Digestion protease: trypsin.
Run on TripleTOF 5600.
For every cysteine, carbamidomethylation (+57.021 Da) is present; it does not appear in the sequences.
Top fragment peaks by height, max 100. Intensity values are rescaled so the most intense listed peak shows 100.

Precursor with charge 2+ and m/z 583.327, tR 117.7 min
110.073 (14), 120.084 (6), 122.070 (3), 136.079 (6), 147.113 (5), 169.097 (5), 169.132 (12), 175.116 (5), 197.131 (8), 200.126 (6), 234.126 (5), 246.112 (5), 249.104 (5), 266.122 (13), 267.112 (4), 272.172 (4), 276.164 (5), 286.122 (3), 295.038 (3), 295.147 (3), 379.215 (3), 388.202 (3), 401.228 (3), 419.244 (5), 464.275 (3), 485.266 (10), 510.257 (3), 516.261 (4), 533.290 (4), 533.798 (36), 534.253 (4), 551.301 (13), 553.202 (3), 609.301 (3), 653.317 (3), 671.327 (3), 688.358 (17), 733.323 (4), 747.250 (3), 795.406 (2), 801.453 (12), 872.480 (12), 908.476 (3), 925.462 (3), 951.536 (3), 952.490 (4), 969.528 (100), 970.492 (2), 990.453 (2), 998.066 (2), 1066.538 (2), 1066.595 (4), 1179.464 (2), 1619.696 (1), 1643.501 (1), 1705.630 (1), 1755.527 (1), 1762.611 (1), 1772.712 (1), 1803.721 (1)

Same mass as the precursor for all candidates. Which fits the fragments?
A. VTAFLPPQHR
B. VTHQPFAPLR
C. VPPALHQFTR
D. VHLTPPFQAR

C
The counts of b and y ions that match are 3 for A, 3 for B, 11 for C and 3 for D.

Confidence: very high, 99%
What each peak is: y8 = 969.528, y9++ = 533.798, y5 = 688.358, imm H = 110.073, y4 = 551.301, a2 = 169.132, y7 = 872.480, y6 = 801.453, y8++ = 485.266, b2 = 197.131, imm F = 120.084, internal-PA = 169.097, internal-PALH = 419.244, y1 = 175.116, y2 = 276.164, y8-NH3 = 952.490, y4-H2O = 533.290, y9 = 1066.595, internal-LHQ = 379.215, y6++ = 401.228, y5-NH3 = 671.327, y8-H2O = 951.536